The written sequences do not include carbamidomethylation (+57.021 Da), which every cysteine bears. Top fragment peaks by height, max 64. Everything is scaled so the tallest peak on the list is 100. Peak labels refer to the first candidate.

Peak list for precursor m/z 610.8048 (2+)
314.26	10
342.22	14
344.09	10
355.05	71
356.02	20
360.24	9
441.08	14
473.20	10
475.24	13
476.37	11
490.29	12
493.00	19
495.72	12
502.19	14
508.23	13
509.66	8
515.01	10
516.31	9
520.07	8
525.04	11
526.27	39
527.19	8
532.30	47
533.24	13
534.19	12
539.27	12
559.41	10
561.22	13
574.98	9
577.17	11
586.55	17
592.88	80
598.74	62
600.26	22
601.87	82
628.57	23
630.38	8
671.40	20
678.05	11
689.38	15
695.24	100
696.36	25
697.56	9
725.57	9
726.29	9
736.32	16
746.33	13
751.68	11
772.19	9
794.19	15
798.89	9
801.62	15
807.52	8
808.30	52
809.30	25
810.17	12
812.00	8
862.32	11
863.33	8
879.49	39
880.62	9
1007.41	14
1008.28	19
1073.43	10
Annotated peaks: {"475.24": "y4", "532.30": "y5", "695.24": "y6", "808.30": "y7", "879.49": "y8", "1007.41": "y10", "342.22": "b5", "526.27": "b7", "689.38": "b8", "746.33": "b9", "508.23": "b7-H2O", "671.40": "b8-H2O", "314.26": "a5", "601.87": "precursor-H2O^2+", "527.19": "b7 M+1", "533.24": "y5 M+1", "696.36": "y6 M+1", "809.30": "y7 M+1", "880.62": "y8 M+1"}
Candidates:
1. GGVGAAIYGQDGR (confident, 99%)
Monoisotopic mass: 1219.5945 Da
Explained intensity: 44%
Bond coverage: 6 of 12
Organism: Ceratopteris richardii
Precursor neutral mass: 1219.595 Da

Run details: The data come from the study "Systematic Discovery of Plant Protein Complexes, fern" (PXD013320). This one is from Ceratopteris richardii. The sample: run type: fraction series; material: frond extract; extract: native extract, size exclusion chromatography. Protease: trypsin. Run on Orbitrap Fusion. Expect fragment mass errors of up to 0.5 m/z.